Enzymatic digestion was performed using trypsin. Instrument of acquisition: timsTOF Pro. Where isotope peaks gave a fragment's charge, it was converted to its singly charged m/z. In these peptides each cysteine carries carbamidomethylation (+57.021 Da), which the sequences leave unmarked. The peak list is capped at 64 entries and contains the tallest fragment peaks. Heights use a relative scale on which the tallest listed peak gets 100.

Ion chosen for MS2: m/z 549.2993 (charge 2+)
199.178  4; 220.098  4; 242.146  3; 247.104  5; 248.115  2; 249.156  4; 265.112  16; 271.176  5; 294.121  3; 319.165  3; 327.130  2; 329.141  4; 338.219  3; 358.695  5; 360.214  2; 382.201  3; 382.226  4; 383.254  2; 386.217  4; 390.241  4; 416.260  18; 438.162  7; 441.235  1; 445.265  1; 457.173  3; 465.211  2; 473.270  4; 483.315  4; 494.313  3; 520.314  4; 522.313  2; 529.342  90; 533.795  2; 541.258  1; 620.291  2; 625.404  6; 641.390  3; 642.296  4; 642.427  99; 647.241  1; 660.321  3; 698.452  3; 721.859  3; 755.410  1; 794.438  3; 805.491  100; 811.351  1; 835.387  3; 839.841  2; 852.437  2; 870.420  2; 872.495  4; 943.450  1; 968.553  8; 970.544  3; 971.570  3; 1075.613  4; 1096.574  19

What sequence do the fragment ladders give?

From precursor m/z 549.2993 and charge 2+, the neutral mass comes to 1096.584 Da.

With water plus a proton (19.018) as the starting point, the y ladder from the C-terminus reads:
y ion 416.260: +397.242 = unidentified residues
y ion 529.342: +113.082 = L/I
y ion 642.427: +113.085 = L/I
y ion 805.491: +163.064 = Y
y ion 968.553: +163.062 = Y
MH+ minus the last y ion: 129.04 = E

The steps fix EYYLL{397.242}, where a mass stands for residues that they leave open. Read L as L or I.

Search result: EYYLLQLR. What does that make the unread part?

QLR weighs 397.244, for the gap of 397.242.
Its calculated mass is 1096.592 Da, and the precursor gives 1096.584.

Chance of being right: 0.99
Marked peaks: y(3)+ = 416.260 | y(4)+ = 529.342 | y(5)+ = 642.427 | y(6)+ = 805.491 | y(7)+ = 968.553 | y(2)-NH3+ = 271.176 | y(5)-NH3+ = 625.404 | b(3)-H2O+ = 438.162 | internal-YY = 327.130